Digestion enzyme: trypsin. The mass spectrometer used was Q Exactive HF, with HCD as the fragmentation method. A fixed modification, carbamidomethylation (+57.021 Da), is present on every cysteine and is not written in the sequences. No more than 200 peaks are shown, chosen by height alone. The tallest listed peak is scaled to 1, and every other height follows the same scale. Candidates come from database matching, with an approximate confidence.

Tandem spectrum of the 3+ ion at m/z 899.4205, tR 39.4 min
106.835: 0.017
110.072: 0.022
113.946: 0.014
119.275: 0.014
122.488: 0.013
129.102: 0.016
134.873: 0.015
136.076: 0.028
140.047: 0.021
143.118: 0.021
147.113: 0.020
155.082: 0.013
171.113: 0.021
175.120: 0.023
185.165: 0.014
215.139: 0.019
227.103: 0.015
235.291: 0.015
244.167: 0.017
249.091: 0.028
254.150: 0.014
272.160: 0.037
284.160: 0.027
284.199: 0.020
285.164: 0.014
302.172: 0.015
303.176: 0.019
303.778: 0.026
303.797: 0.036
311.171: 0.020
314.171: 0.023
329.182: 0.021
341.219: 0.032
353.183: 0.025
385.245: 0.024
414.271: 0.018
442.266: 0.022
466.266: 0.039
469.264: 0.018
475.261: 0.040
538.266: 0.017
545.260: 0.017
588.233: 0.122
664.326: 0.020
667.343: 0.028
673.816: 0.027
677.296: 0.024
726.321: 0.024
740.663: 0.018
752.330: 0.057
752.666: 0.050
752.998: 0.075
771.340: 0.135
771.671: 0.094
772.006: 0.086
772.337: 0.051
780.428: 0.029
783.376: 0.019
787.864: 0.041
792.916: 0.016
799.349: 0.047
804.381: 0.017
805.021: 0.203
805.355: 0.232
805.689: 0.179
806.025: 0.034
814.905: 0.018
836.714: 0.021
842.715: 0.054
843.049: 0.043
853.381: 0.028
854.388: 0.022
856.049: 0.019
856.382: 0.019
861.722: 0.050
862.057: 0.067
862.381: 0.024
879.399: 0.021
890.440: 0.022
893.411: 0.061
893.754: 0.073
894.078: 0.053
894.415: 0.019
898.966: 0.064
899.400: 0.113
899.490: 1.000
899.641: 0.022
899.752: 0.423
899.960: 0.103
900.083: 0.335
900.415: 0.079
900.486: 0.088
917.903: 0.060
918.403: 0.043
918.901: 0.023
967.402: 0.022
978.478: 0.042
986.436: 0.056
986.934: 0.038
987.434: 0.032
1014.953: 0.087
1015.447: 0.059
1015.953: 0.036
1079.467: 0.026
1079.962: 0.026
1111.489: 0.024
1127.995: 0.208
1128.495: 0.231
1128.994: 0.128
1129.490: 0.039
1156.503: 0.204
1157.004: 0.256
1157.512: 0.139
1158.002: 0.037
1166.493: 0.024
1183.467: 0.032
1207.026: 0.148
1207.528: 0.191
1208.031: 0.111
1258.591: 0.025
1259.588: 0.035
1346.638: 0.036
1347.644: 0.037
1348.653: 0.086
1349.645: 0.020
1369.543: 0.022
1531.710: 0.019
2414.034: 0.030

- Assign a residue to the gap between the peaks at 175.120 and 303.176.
  Measured gap 128.056 versus residue mass 128.059: a match to glutamine (Q).

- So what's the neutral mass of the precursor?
  Evaluating 3 × (m/z − 1.00728) gives 2695.240 Da.

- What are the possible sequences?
  LGITGPEGHEMCRPEEVEAEATQR 99%

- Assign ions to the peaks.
  y1 (175.120) | y2 (303.176) | y4 (475.261) | y7 (804.381) | y11 (1258.591) | y13²⁺ (787.864) | y14²⁺ (853.381) | y15²⁺ (917.903) | y16²⁺ (986.436) | y17²⁺ (1014.953) | y18²⁺ (1079.467) | y19²⁺ (1127.995) | y20²⁺ (1156.503) | y21²⁺ (1207.026) | y21³⁺ (805.021) | y22³⁺ (842.715) | y23³⁺ (861.722) | b2 (171.113) | b3 (284.199) | b4 (385.245) | b5 (442.266) | b20²⁺ (1111.489) | a2 (143.118) | a5 (414.271) | prec-H2O³⁺ (893.411) | GIT-H2O internal (254.150) | GIT internal (272.160) | GITG internal (329.182) | imm H (110.072) | y21³⁺+i (805.355) | y21³⁺+2i (805.689) | y21³⁺+3i (806.025) | y22³⁺+i (843.049) | y23³⁺+i (862.057) | y15²⁺+i (918.403) | y15²⁺+2i (918.901) | y16²⁺+i (986.934) | y16²⁺+2i (987.434) | y17²⁺+i (1015.447) | y17²⁺+2i (1015.953) | y18²⁺+i (1079.962) | y19²⁺+i (1128.495) | y19²⁺+2i (1128.994) | y19²⁺+3i (1129.490) | y20²⁺+i (1157.004) | y20²⁺+2i (1157.512) | y21²⁺+i (1207.528) | y21²⁺+2i (1208.031) | y11+i (1259.588)